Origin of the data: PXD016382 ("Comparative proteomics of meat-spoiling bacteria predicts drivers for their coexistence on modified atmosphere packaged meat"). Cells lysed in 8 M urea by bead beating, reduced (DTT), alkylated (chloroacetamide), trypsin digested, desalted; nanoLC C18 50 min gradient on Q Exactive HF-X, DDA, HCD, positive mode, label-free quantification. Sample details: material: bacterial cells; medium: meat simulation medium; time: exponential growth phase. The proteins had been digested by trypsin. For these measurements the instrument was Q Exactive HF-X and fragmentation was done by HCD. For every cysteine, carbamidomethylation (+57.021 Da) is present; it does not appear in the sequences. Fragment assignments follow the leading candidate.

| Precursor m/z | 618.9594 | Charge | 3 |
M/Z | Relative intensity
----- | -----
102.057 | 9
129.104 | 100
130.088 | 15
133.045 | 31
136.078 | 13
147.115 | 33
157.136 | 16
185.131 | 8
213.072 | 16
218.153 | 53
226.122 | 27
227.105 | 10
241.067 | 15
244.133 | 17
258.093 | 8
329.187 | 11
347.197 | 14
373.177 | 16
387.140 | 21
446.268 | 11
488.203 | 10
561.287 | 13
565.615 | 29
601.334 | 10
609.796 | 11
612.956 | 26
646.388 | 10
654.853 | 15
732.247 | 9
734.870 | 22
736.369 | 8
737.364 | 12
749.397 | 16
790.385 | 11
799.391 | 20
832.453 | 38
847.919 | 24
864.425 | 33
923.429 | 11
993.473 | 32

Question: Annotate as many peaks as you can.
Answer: 147.115 is y1 | 218.153 is y2 | 347.197 is y3 | 446.268 is y4 | 646.388 is y6 | 832.453 is y8 | 654.853 is y12 2+ | 734.870 is y13 2+ | 799.391 is y14 2+ | 847.919 is y15 2+ | 565.615 is y15 3+ | 258.093 is b2 | 387.140 is b3 | 129.104 is y1-H2O | 130.088 is y1-NH3 | 329.187 is y3-H2O | 790.385 is y14-H2O 2+ | 133.045 is a1 | 612.956 is parent-H2O 3+ | 227.105 is internal-PE | 102.057 is imm(E) | 136.078 is imm(Y)

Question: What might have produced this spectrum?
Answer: CPECGQYKGETVVEAK
Confidence: very high
Could also be: nothing close